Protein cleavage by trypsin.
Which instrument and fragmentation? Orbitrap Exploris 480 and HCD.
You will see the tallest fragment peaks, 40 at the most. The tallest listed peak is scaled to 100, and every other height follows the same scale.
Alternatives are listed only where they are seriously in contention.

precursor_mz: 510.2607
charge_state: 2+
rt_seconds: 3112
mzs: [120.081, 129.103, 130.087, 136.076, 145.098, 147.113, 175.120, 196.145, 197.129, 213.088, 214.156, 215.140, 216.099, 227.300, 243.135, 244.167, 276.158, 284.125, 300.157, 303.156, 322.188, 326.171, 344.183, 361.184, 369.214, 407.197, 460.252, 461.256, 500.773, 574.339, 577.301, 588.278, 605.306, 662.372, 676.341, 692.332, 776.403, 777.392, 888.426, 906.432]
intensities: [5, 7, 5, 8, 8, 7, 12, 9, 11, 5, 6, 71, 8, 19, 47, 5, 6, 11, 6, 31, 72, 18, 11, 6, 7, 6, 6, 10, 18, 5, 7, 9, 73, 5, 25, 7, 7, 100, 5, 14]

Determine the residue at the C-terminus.
Arginine (R).

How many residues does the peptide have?
It contains 9 residues.

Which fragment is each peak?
[(175.120, "y1 +R"), (322.188, "y2 +F"), (605.306, "y5 +PAD"), (303.156, "y5++"), (676.341, "y6 +A"), (777.392, "y7 +T"), (906.432, "y8 +E"), (243.135, "b2 +LE"), (344.183, "b3 +T"), (588.278, "y5-NH3"), (888.426, "y8-H2O"), (326.171, "b3-H2O"), (215.140, "a2"), (284.125, "int(PAD)"), (120.081, "immonium F")]

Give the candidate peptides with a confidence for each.
LETAPADFR
Confidence: secure
Alternative assignments: -

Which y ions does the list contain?
y1, y2, y5, y6, y7 and y8.

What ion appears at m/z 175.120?
m/z 175.120 is identified as y1, representing the last residue (R), charge 1+.

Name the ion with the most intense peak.
The ion at m/z 777.392 is y7, corresponding to the last 7 residues (TAPADFR), charge 1+.

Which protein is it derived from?
Cytochrome c oxidase subunit 6b-1 (COX6B-1, Q9S7L9), residues 119 to 127; the same sequence is also encoded elsewhere (other genes: 1).